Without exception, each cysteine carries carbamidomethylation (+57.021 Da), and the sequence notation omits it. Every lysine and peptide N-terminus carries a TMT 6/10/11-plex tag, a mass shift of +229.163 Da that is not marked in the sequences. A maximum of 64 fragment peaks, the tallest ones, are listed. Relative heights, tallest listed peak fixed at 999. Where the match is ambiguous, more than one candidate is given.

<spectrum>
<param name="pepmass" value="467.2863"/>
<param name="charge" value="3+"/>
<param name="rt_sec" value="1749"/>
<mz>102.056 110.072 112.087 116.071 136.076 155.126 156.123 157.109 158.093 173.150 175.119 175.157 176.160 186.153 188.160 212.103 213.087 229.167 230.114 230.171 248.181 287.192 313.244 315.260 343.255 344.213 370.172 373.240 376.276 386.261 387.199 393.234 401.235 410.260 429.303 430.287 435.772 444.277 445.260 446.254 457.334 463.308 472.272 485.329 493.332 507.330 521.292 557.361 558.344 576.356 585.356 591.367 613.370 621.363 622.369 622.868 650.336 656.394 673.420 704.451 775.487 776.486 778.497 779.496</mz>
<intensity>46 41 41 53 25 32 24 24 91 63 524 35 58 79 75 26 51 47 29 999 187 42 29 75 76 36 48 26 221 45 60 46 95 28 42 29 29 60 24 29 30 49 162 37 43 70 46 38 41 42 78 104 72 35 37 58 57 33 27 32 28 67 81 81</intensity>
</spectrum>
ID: GNAIAKPDR [0.99]
Mods: only the fixed ones; Chemical formula: C55[13C]8H108N16[15N]2O17; Calculated monoisotopic mass: 1398.8349 Da; Precursor error: +1.6 ppm; Bond coverage: 7 of 8; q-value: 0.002; Protein: Geranylgeranyl diphosphate reductase, chloroplastic (EMIHUDRAFT_432259, R1C779); Protein's organism: Emiliania huxleyi; Stretches of unproven order: P7-D8
Ion assignments: 112.087: imm. R-NH3 | 157.109: y1-H2O | 158.093: y1-NH3 | 175.119: y1 | 230.171: cleaved tag | 287.192: b1 | 370.172: y3-NH3 | 373.240: a2 | 387.199: y3 | 401.235: b2 | 444.277: a3 | 472.272: b3 | 507.330: b6++ | 557.361: a4 | 585.356: b4 | 613.370: b8++ | 656.394: b5

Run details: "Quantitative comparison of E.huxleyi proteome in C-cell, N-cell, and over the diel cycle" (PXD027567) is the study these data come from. The sample was sourced from Emiliania huxleyi. Digestion was done with trypsin. Tandem mass spectra were obtained on Q Exactive HF by means of HCD fragmentation.